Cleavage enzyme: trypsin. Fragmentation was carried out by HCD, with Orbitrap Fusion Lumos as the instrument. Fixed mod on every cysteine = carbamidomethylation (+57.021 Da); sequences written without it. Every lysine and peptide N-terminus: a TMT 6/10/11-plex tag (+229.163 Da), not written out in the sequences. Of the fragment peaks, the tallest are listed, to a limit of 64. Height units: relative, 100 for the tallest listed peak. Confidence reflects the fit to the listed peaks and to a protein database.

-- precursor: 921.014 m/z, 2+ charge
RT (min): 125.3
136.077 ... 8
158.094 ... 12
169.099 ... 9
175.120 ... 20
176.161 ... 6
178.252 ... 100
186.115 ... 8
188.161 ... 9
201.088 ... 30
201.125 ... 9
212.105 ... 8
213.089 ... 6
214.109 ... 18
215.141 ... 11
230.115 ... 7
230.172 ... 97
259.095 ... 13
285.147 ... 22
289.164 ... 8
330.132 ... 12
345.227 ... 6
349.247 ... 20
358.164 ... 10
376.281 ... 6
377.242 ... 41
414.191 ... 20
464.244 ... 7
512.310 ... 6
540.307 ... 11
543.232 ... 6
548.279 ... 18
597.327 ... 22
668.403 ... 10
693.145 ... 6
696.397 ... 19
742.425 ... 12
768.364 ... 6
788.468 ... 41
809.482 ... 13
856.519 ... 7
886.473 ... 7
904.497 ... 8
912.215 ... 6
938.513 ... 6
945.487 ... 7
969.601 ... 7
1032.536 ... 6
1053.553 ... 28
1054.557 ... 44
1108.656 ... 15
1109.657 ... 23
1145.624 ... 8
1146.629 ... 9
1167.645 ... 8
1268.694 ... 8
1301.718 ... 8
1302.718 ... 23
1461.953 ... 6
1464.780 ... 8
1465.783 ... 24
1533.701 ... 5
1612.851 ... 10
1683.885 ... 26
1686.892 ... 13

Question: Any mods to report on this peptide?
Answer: No reportable modification.

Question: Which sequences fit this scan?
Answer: FYGVLEDITQTLGR
Chance of being right: 0.99

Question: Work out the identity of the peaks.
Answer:
immonium Y	136.077
y1-NH3	158.094
y1	175.120
intact tag	230.172
y3	345.227
a1	349.247
int LED	358.164
b1	377.242
a2	512.310
b2	540.307
b3	597.327
a4	668.403
b4	696.397
y7	788.468
b5	809.482
y8-NH3	886.473
y9	1032.536
b7	1053.553
y10	1145.624
y10 isotope	1146.629
y12	1301.718
y13	1464.780